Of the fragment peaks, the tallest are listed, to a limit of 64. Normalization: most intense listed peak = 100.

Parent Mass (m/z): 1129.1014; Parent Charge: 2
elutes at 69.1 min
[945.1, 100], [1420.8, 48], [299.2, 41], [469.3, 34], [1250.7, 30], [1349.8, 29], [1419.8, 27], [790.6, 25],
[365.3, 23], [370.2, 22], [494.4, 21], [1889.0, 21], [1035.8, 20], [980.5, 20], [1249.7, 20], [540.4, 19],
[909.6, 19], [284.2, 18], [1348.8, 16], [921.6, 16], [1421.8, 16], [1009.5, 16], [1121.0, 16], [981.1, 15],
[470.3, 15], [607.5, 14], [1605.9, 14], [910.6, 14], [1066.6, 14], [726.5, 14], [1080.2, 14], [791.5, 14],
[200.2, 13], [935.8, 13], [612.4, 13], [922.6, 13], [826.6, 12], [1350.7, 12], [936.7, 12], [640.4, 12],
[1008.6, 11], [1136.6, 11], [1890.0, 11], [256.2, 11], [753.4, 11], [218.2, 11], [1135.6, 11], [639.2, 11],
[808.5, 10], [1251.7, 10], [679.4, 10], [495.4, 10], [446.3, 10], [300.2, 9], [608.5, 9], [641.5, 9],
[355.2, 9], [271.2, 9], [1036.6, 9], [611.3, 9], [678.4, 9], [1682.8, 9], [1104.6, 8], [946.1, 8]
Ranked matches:
#1 VAQAPWK(+57.02)AVNTLNEALEFAK - moderate
Measured neutral mass: 2256.188 Da
Marked peaks:
[945.1, 100] ?, [1420.8, 48] ?, [299.2, 41] b3, [469.3, 34] ?, [1250.7, 30] ?, [1349.8, 29] ?, [1419.8, 27] y13, [790.6, 25] b14++,
[365.3, 23] y3, [370.2, 22] b4, [494.4, 21] y4, [1889.0, 21] ?, [1035.8, 20] ?, [980.5, 20] ?, [1249.7, 20] y11, [540.4, 19] ?,
[909.6, 19] b8, [284.2, 18] ?, [1348.8, 16] y12, [921.6, 16] y8, [1421.8, 16] ?, [1009.5, 16] ?, [1121.0, 16] ?, [981.1, 15] ?,
[470.3, 15] ?, [607.5, 14] y5, [1605.9, 14] ?, [910.6, 14] ?, [1066.6, 14] ?, [726.5, 14] ?, [1080.2, 14] ?, [791.5, 14] ?,
[200.2, 13] y2-H2O, [935.8, 13] ?, [612.4, 13] b11++, [922.6, 13] ?, [826.6, 12] ?, [1350.7, 12] ?, [936.7, 12] ?, [640.4, 12] ?,
[1008.6, 11] b9, [1136.6, 11] ?, [1890.0, 11] ?, [256.2, 11] ?, [753.4, 11] ?, [218.2, 11] y2, [1135.6, 11] y10, [639.2, 11] ?,
[808.5, 10] ?, [1251.7, 10] ?, [679.4, 10] ?, [495.4, 10] ?, [446.3, 10] ?, [300.2, 9] ?, [608.5, 9] ?, [641.5, 9] ?,
[355.2, 9] ?, [271.2, 9] a3, [1036.6, 9] ?, [611.3, 9] ?, [678.4, 9] y6, [1682.8, 9] ?, [1104.6, 8] b10-H2O, [946.1, 8] ?

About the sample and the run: Source organism: Homo sapiens. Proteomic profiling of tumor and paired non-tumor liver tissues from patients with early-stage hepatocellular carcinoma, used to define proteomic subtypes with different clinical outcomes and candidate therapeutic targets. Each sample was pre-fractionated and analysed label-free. Digest: trypsin. The measurements used Orbitrap Fusion as the mass spectrometer and HCD for fragmentation. Fragments were measured at unit resolution, so match them within 0.5 m/z.